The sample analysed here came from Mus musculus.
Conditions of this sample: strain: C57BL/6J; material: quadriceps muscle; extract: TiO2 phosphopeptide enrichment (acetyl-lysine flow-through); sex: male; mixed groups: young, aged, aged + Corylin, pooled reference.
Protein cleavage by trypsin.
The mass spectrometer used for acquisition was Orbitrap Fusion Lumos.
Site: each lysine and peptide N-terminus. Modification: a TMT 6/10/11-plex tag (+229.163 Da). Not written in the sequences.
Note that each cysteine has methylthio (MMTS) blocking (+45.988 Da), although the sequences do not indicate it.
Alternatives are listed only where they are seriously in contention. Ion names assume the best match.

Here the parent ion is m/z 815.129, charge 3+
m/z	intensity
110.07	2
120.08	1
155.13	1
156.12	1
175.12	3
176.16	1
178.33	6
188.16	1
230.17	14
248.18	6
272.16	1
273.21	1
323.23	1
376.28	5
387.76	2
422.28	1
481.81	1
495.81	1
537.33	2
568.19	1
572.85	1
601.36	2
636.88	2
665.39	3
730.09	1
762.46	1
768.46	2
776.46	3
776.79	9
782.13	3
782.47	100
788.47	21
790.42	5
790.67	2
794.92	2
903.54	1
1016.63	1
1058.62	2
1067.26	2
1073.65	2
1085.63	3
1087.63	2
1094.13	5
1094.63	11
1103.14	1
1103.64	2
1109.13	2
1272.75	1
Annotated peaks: y1 +R at 175.12, y3++ +LK at 323.23, y4++ +E at 387.76, y5 +E at 903.54, y6 +I at 1016.63, y7++ +Q at 572.85, y8 +Q at 1272.75, y8++ at 636.88, b4++ at 422.28, b5++ +F at 495.81, b6-H3PO4 at 1073.65, b6-H3PO4++ at 537.33, b7-H3PO4++ at 601.36, b8-H3PO4++ at 665.39, precursor-H3PO4+++ at 782.47, F immonium at 120.08, intact tag at 230.17
Assignment: GKQAFT[+79.9663]QQIEELKR
Reliability: 0.99
Matched intensity: 56%; Cleavages seen: 9 of 13; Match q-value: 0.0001; Precursor neutral mass: 2442.365 Da; Order not shown by the fragments: G1-A4, L12-K13